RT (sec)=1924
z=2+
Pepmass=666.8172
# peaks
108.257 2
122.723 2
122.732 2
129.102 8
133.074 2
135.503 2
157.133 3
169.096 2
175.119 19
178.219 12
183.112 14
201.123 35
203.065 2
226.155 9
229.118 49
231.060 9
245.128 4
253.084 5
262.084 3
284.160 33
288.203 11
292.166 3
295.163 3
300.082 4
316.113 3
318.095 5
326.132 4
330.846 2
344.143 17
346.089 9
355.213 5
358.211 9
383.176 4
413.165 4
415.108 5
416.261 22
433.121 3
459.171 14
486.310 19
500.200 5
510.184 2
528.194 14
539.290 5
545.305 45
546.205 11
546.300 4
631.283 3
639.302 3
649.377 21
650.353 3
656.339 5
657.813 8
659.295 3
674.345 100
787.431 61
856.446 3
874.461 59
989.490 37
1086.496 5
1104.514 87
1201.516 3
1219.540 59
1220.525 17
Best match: LDDDSLEEQIR (confidence 0.99)
Modified residues: none
Elemental formula: C54H89N15O24
Precursor error: -0.5 ppm
Explained intensity: 75%
Bonds covered: 10 of 10
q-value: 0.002
Order taken from the database: none
Marked peaks: 175.119 = y(1) | 201.123 = a(2) | 203.065 = internal-DS | 229.118 = b(2) | 231.060 = internal-DD | 288.203 = y(2) | 300.082 = internal-DDS-H2O | 318.095 = internal-DDS | 326.132 = b(3)-H2O | 344.143 = b(3) | 346.089 = internal-DDD | 416.261 = y(3) | 433.121 = internal-DDDS | 459.171 = b(4) | 528.194 = b(5)-H2O | 545.305 = y(4) | 546.205 = b(5) | 656.339 = y(5)-H2O | 657.813 = precursor-H2O 2+ | 674.345 = y(5) | 787.431 = y(6) | 856.446 = y(7)-H2O | 874.461 = y(7) | 989.490 = y(8) | 1086.496 = y(9)-H2O | 1104.514 = y(9) | 1219.540 = y(10)

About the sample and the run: Recorded for this sample: run type: standard; material: synthetic tryptic peptide pool. The instrument in this experiment was Orbitrap Fusion ETD; ions were fragmented by HCD. Source: synthetic peptides.